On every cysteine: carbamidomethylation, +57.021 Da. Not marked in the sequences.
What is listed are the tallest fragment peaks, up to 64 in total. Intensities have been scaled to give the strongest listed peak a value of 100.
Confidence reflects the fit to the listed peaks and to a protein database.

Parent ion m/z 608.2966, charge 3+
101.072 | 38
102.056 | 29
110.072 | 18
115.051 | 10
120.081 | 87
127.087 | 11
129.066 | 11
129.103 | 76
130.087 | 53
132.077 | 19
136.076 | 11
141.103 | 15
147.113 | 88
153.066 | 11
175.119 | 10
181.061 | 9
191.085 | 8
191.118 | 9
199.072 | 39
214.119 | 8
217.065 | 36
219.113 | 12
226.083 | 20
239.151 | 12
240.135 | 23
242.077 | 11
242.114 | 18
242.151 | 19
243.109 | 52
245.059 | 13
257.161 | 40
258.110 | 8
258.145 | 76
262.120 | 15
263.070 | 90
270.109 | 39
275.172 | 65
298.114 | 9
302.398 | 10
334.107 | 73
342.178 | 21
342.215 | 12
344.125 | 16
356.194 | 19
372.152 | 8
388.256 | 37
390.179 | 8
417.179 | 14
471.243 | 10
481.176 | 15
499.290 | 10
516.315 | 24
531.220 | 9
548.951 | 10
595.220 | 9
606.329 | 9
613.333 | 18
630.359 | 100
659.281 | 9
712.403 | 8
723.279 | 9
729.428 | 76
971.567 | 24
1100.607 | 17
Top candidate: M(ox)DAFNQEK(gg)VNQIQK
Est. probability: 99%
Alternatives: none found
PTMs: oxidation on M1 and a diglycine remnant of ubiquitin on K8
Error: +0.0 ppm
Intensity explained: 82%
Bond coverage: 12 of 13
Protein's organism: Homo sapiens
Measured neutral mass: 1821.868 Da
Order taken from the database: M1-D2
Marked peaks:
101.072 | 38 [imm Q]
102.056 | 29 [imm E]
110.072 | 18 [?]
115.051 | 10 [?]
120.081 | 87 [imm F]
127.087 | 11 [?]
129.066 | 11 [?]
129.103 | 76 [y1-H2O]
130.087 | 53 [y1-NH3]
132.077 | 19 [?]
136.076 | 11 [?]
141.103 | 15 [?]
147.113 | 88 [y1]
153.066 | 11 [?]
175.119 | 10 [?]
181.061 | 9 [?]
191.085 | 8 [?]
191.118 | 9 [internal-AF-CO]
199.072 | 39 [b2-CH4SO]
214.119 | 8 [internal-VN]
217.065 | 36 [?]
219.113 | 12 [internal-AF]
226.083 | 20 [?]
239.151 | 12 [?]
240.135 | 23 [?]
242.077 | 11 [?]
242.114 | 18 [?]
242.151 | 19 [internal-QI]
243.109 | 52 [internal-NQ]
245.059 | 13 [b2-H2O]
257.161 | 40 [y2-H2O]
258.110 | 8 [internal-QE]
258.145 | 76 [y2-NH3]
262.120 | 15 [internal-FN]
263.070 | 90 [b2]
270.109 | 39 [b3-CH4SO]
275.172 | 65 [y2]
298.114 | 9 [?]
302.398 | 10 [?]
334.107 | 73 [b3]
342.178 | 21 [internal-VNQ]
342.215 | 12 [internal-K(gg)V]
344.125 | 16 [?]
356.194 | 19 [internal-NQI]
372.152 | 8 [internal-NQE]
388.256 | 37 [y3]
390.179 | 8 [internal-FNQ]
417.179 | 14 [b4-CH4SO]
471.243 | 10 [?]
481.176 | 15 [b4]
499.290 | 10 [y4-NH3]
516.315 | 24 [y4]
531.220 | 9 [b5-CH4SO]
548.951 | 10 [?]
595.220 | 9 [b5]
606.329 | 9 [y9-NH3++]
613.333 | 18 [y5-NH3]
630.359 | 100 [y5]
659.281 | 9 [b6-CH4SO]
712.403 | 8 [y6-NH3]
723.279 | 9 [b6]
729.428 | 76 [y6]
971.567 | 24 [y7]
1100.607 | 17 [y8]

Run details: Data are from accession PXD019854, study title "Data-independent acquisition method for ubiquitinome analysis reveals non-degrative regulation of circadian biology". Derived from Homo sapiens. Recorded for this sample: strain: U2OS; material: cells; treatment: MG132 (proteasome inhibitor); dose: 10 µM; time: 4 h; medium: DMEM with 10% fetal bovine serum; extract: diGly (K-ε-GG) antibody enrichment; fraction: pool P2. The enzyme used for digestion was trypsin. MS instrument: Q Exactive | fragmentation: HCD.